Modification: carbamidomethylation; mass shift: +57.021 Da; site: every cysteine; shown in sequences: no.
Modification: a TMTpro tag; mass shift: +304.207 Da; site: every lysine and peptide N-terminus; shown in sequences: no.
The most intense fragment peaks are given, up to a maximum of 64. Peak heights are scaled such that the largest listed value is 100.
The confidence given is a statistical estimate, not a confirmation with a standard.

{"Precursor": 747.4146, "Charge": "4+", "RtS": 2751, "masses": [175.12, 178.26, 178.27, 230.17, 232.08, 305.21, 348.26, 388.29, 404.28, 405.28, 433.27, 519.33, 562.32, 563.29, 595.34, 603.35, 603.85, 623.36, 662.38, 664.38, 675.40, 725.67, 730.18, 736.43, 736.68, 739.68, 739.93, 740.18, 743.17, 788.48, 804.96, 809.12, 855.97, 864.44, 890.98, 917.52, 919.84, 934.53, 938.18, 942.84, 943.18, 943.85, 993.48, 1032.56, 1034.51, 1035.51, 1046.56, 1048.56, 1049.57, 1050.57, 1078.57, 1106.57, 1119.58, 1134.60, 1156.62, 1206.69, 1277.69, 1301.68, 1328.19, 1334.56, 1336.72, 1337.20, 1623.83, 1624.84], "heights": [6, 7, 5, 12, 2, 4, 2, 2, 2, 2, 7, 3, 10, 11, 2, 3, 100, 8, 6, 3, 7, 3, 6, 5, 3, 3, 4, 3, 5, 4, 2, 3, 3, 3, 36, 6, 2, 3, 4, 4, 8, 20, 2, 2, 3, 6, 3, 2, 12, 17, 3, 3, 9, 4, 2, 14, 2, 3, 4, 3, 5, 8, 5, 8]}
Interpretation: QEILESDGKGDPNKPSGFR
How sure: very high
Could also be: n/a
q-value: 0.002
Protein's organism: Mus musculus
Measured neutral mass: 2985.629 Da
Termini: one end was not made by the enzyme
Residues whose order the peaks leave open: S6-D7, G8-K9, G10-D11, P12-K14, P15-F18
Marked peaks: y1 at 175.12, tag ion at 305.21, b1 at 433.27, b2 at 562.32, y5 at 563.29, y8-NH3(2+) at 595.34, y8(2+) at 603.85, y12(3+) at 623.36, internal-DGKG at 662.38, b3 at 675.40, parent-NH3(4+) at 743.17, b4 at 788.48, b9(2+) at 804.96, y17(3+) at 809.12, b11(2+) at 890.98, b5 at 917.52, y12(2+) at 934.53, b18(3+) at 938.18, b7 at 1119.58, y16(2+) at 1156.62, y8 at 1206.69, y18(2+) at 1277.69

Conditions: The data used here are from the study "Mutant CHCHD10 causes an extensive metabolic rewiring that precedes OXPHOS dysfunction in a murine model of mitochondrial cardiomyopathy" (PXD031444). Origin (species): Mus musculus. Sample conditions: material: heart. The digesting enzyme was trypsin. The spectra come from Orbitrap Fusion Lumos, and fragmentation was by HCD.